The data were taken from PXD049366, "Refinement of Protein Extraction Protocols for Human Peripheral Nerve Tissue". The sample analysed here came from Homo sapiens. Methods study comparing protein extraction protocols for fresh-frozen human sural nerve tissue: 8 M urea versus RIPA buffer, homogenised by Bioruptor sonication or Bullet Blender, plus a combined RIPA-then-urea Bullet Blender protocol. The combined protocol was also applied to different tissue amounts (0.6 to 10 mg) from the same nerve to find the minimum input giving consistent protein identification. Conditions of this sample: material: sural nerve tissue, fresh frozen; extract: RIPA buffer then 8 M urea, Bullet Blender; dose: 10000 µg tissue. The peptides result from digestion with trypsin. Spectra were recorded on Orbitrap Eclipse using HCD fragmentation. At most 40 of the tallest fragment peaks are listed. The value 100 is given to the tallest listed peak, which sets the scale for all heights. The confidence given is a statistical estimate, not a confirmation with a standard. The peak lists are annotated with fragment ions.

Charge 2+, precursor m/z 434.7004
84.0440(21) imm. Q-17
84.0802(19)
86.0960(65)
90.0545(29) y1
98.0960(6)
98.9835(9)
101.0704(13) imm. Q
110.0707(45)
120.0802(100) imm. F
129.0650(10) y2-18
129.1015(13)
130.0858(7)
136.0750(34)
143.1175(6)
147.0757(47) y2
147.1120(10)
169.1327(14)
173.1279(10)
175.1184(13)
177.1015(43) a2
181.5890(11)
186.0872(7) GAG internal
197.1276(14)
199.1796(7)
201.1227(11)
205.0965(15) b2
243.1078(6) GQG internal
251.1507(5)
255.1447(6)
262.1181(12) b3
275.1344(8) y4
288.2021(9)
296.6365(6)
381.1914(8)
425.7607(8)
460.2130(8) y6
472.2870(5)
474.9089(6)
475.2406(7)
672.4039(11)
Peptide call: GFGFGQGAGA
Confidence: high
Modified residues: none
Theoretical neutral mass: 867.3875 Da
Error: -1.5 ppm
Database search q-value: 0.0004
Organism: Homo sapiens
Cleavage: one end was not made by the enzyme